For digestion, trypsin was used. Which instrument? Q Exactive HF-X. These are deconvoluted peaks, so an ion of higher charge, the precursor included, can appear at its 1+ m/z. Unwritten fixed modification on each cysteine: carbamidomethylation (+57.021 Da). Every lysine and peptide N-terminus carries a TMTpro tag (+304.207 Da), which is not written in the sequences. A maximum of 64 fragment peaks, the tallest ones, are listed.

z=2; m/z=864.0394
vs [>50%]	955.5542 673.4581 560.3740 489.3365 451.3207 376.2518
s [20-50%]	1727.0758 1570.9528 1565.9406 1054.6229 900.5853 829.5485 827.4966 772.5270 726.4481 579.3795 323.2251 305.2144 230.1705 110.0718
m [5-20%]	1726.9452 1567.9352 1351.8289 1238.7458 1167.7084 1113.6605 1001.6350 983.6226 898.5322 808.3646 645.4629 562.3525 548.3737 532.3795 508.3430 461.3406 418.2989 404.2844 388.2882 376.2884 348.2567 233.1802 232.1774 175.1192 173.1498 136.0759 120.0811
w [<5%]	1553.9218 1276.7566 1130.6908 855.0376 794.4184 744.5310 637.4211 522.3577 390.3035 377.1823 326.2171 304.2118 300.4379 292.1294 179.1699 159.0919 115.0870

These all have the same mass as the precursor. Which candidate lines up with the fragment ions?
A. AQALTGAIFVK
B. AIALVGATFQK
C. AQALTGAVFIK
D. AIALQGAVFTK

Option B. Matched b and y ions stand at 4 for A, 19 for B, 4 for C and 10 for D.

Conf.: 0.99
Labelled peaks:
560.3740,b3
376.2518,b1
673.4581,b4
451.3207,y1
489.3365,b2
955.5542,y6
772.5270,b5
305.2144,whole tag
1727.0758,precursor
1054.6229,y7
829.5485,b6
579.3795,y2
827.4966,y4
726.4481,y3
900.5853,b7
348.2567,a1
120.0811,Imm-F
1238.7458,y9
1167.7084,y8
461.3406,a2
562.3525,y2-NH3
1001.6350,b8
898.5322,y5
645.4629,a4
983.6226,b8-H2O
532.3795,a3
1351.8289,y10
744.5310,a5
855.0376,precursor-H2O(2+)
1130.6908,b9-H2O
1276.7566,b10
377.1823,int(TFQ)